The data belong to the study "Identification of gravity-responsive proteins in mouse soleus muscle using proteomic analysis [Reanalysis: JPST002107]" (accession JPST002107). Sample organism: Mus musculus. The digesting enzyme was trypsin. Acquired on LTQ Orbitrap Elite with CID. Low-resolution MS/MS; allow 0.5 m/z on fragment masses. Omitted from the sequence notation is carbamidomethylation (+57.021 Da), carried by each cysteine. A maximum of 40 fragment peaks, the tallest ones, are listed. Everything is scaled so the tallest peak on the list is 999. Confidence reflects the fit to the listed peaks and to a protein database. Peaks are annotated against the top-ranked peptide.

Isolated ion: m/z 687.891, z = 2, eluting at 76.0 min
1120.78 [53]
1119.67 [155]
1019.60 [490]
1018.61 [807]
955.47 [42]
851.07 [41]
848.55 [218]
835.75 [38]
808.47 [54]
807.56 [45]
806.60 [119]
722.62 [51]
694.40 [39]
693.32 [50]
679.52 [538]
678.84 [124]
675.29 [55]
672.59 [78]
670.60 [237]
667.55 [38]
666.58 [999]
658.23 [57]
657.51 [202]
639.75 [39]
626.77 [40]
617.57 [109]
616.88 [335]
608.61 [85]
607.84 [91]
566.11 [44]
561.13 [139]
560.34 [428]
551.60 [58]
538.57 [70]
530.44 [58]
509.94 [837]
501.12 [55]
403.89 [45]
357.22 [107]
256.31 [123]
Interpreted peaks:
530.44	y4
693.32	y5
806.60	y6
403.89	y6 2+
1018.61	y8
509.94	y8 2+
1119.67	y9
560.34	y9 2+
616.88	y10 2+
256.31	b2
357.22	b3
607.84	y10-H2O 2+
678.84	precursor-H2O 2+
807.56	y6 13C
1019.60	y8 13C
1120.78	y9 13C
Top hit: [+43.0058]-VLTPDLYNKLR [80%]
Observed mass: 1373.767 Da